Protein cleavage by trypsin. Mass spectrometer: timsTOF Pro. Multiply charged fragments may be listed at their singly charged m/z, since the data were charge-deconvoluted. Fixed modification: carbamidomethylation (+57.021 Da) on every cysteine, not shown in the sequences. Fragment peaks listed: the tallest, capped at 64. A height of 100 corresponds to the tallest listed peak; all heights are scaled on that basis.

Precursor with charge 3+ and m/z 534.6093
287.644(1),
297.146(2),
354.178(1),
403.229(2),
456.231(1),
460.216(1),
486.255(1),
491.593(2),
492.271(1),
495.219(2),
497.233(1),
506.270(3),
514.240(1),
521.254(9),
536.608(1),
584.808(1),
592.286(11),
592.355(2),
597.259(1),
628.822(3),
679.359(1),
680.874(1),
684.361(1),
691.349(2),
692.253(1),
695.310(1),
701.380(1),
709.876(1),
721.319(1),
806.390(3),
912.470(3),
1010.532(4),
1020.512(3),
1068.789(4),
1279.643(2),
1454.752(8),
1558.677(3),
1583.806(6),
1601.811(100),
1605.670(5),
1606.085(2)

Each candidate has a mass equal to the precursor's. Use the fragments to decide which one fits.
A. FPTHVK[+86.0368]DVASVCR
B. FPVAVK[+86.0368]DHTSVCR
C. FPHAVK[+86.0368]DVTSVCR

FPTHVK[+86.0368]DVASVCR, candidate A. Count of matched b and y ions: 11 for A, 4 for B and 4 for C.

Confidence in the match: 0.90
What each peak is:
- 287.644: y5-H2O^2
- 456.231: b7^2
- 521.254: y4
- 584.808: b10^2
- 592.286: y5
- 628.822: y10^2
- 679.359: y11^2
- 691.349: y6
- 806.390: y7
- 1010.532: b8
- 1020.512: y8
- 1454.752: y12
- 1601.811: prec